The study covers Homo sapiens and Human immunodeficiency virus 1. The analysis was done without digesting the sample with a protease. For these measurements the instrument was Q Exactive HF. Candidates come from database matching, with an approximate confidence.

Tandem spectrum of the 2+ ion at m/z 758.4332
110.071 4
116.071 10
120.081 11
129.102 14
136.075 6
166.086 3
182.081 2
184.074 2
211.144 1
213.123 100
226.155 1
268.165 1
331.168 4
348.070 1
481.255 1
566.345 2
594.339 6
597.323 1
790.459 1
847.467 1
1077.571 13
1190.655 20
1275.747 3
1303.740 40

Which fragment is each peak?
110.071 (Imm-H) | 116.071 (y1) | 120.081 (Imm-F) | 211.144 (b2) | 213.123 (y2) | 481.255 (internal PVFH) | 566.345 (a5) | 594.339 (b5) | 597.323 (internal PVTGEI) | 790.459 (b7) | 1077.571 (b10) | 1190.655 (b11) | 1275.747 (a12) | 1303.740 (b12)

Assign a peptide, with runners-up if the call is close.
{"LPVFHPVTGEIIPP": "99%"}

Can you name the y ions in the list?
y1 and y2.